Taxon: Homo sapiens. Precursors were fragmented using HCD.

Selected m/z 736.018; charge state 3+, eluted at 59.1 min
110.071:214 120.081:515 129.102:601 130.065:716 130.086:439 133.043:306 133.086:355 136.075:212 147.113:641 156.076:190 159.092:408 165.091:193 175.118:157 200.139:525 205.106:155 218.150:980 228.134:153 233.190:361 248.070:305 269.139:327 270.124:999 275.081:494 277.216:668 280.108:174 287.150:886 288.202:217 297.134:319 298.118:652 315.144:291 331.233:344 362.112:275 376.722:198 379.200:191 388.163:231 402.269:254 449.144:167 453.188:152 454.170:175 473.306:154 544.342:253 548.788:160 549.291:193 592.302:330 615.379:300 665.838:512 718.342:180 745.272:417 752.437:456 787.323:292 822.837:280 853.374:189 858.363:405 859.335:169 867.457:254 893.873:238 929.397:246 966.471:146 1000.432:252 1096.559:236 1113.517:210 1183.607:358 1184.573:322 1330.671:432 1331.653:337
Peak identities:
| m/z | ion |
|---|---|
| 147.113 | y1 +K |
| 218.150 | y2 +A |
| 331.233 | y3 +I |
| 402.269 | y4 +A |
| 473.306 | y5 +A |
| 544.342 | y6 +A |
| 615.379 | y7 +A |
| 752.437 | y8 +H |
| 376.722 | y8²⁺ |
| 867.457 | y9 +D |
| 1096.559 | y11 +TQ |
| 548.788 | y11²⁺ |
| 1183.607 | y12 +S |
| 592.302 | y12²⁺ |
| 1330.671 | y13 +F |
| 665.838 | y13²⁺ |
| 315.144 | b2 +QW |
| 129.102 | y1-H2O |
| 130.086 | y1-NH3 |
| 200.139 | y2-H2O |
| 297.134 | b2-H2O |
| 298.118 | b2-NH3 |
| 745.272 | b6-H2O |
| 859.335 | b7-NH3 |
| 787.323 | b13-H2O²⁺ |
| 822.837 | b14-H2O²⁺ |
| 893.873 | b16-H2O²⁺ |
| 929.397 | b17-H2O²⁺ |
| 287.150 | a2 |
| 228.134 | NI internal |
| 248.070 | SC[+57.0215] internal |
| 275.081 | C[+57.0215]N internal |
| 362.112 | SC[+57.0215]N internal |
| 388.163 | C[+57.0215]NI internal |
| 449.144 | SSC[+57.0215]N internal |
| 110.071 | imm(H) |
| 120.081 | imm(F) |
| 133.043 | imm(C(cam)) |
| 159.092 | imm(W) |
| 549.291 | y11²⁺+i |
Suggested sequence: QWSSC[+57.0215]NIFSTQDHAAAAIAK (confidence 99%)
Elemental formula: C95H144N28O31S; Monoisotopic mass: 2205.0273 Da; Matched intensity: 67%; Protein: Adenosylhomocysteinase (AHCY, P23526); Position in protein: 75-94; Precursor neutral mass: 2205.032 Da